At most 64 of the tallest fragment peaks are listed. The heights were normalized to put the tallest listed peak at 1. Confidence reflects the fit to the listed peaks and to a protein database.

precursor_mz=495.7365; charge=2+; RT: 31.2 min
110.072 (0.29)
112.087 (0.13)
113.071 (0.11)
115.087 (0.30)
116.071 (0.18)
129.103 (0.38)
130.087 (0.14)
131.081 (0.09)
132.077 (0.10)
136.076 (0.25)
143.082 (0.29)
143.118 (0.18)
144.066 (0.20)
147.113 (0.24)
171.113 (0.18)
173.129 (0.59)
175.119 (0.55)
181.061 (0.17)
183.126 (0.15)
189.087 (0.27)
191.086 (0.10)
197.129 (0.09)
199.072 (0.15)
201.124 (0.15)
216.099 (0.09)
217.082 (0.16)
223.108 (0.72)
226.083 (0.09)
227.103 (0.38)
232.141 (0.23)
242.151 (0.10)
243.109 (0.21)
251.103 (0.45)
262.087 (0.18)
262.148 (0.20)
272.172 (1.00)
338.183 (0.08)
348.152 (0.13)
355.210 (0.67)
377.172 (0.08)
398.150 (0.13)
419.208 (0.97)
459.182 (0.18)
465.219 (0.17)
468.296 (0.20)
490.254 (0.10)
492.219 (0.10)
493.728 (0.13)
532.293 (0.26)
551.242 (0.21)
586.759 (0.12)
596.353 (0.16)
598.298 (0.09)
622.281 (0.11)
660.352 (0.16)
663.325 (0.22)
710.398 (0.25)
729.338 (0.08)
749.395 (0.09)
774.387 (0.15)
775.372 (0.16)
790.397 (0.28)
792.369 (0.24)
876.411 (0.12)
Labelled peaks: 175.119 is y1 +R, 419.208 is y3 +PM(ox), 532.293 is y4 +I, 660.352 is y5 +Q, 774.387 is y6 +N, 217.082 is b2 +DT, 459.182 is b4 +NQ, 355.210 is y3-CH4SO, 468.296 is y4-CH4SO, 596.353 is y5-CH4SO, 710.398 is y6-CH4SO, 199.072 is b2-H2O, 189.087 is a2, 112.087 is R-NH3 immonium
Proposed sequence: DTNQIPM(ox)R
Confidence: confident
Monoisotopic mass: 989.4600 Da
Error: -1.6 ppm
Matched intensity: 29%
Bond coverage: 5 of 7
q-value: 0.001
Residues the ladder does not order: D1-T2, P6-M7

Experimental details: The sample derives from Bombyx mori. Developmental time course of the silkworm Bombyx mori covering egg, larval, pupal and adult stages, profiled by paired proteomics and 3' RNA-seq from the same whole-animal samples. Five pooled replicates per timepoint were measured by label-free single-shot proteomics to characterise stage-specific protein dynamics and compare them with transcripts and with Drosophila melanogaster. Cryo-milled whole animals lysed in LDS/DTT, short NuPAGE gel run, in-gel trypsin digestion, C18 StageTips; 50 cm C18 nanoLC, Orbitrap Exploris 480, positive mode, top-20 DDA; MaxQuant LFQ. Sample details: material: whole animal; time: pupa, day 3 post-pupation; stage: pupa. enzyme=trypsin. The fragmentation method was HCD, and the measurements were made on Orbitrap Exploris 480.